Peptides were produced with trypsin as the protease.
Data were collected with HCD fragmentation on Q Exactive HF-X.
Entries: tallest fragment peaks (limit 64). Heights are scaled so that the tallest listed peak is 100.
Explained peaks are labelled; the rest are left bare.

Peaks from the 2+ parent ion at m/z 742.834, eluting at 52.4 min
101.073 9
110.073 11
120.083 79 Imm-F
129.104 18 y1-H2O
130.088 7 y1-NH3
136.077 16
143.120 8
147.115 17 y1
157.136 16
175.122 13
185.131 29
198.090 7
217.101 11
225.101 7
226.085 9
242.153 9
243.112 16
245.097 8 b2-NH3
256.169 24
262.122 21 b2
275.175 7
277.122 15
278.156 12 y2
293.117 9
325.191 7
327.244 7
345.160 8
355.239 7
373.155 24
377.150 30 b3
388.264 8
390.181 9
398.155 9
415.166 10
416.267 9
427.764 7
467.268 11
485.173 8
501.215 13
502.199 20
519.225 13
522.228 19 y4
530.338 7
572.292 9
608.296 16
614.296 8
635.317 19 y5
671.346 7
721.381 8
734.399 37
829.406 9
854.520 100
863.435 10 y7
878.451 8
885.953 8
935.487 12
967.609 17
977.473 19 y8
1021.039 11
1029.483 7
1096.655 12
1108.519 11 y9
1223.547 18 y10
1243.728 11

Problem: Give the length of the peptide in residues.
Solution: It has 12 residues.

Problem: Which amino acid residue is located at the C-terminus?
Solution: K, lysine.

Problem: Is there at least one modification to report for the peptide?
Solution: No.

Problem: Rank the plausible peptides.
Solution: FNDMNEVIDEMK - almost certain, 99%